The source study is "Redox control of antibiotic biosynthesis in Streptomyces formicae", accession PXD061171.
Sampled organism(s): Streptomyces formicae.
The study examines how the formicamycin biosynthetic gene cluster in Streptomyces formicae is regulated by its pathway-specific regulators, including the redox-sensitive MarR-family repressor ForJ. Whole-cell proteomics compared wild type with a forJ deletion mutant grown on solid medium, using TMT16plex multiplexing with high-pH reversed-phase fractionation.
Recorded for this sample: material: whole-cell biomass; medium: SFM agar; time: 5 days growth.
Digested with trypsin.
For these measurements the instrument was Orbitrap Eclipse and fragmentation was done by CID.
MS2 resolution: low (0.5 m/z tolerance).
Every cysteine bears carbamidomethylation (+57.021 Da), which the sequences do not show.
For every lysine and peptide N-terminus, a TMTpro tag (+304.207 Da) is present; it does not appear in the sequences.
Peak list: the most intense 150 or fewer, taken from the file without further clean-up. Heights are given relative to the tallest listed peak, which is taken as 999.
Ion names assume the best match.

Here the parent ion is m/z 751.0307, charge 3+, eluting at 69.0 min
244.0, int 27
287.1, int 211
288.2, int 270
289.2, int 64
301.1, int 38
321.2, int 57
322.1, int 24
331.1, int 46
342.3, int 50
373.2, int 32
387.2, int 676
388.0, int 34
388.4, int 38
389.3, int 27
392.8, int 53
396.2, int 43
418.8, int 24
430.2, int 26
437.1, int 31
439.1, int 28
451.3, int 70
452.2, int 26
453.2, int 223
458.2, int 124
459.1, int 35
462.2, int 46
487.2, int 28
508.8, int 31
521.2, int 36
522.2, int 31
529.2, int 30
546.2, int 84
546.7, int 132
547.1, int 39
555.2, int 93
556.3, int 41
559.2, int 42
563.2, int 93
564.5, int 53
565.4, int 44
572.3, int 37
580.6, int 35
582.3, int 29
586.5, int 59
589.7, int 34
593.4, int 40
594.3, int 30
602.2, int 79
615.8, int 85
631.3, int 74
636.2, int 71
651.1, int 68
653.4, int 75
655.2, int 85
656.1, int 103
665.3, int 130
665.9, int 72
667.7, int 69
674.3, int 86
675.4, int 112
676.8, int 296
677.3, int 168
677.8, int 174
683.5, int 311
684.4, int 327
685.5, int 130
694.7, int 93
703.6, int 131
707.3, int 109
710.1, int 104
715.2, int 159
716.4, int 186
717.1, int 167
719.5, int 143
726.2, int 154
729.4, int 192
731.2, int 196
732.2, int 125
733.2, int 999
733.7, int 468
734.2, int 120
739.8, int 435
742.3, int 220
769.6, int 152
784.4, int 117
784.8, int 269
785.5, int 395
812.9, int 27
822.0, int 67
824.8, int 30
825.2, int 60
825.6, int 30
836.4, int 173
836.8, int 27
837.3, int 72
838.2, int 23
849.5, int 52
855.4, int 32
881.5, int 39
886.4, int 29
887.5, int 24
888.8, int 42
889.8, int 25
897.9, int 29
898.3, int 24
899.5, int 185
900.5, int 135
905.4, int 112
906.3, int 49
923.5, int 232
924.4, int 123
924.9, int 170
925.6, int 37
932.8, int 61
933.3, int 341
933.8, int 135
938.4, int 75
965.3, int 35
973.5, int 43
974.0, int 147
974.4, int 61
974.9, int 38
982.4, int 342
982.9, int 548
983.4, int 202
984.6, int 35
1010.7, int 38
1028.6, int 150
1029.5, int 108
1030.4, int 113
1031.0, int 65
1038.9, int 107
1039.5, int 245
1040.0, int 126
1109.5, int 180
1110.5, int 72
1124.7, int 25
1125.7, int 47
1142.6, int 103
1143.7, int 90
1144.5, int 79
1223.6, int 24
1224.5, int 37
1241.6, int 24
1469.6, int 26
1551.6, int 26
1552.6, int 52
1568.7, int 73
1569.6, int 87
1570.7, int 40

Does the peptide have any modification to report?
Negative.

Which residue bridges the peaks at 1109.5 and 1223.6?
With a residue mass of 114.0, asparagine (N) matches the gap of 114.1.

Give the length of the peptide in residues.
Residues: 17.

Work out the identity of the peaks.
288.2: y2, 387.2: y3, 388.0: y3 isotope, 458.2: y4, 459.1: y4 isotope, 521.2: b2, 586.5: y5, 676.8: b9++, 683.5: y6, 784.4: y7, 784.8: b11++, 836.4: b5, 899.5: y8, 900.5: y8 isotope, 905.4: b6-H2O, 906.3: b6-H2O isotope, 923.5: b6, 924.4: b6 isotope, 933.3: b14++, 982.9: b15++, 1028.6: y9, 1029.5: y9 isotope, 1039.5: b16++, 1109.5: b7, 1110.5: b7 isotope, 1142.6: y10, 1143.7: y10 isotope, 1223.6: b8, 1568.7: b11, 1569.6: b11 isotope

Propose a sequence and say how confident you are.
SEDEASWNEDTPQAVLR, high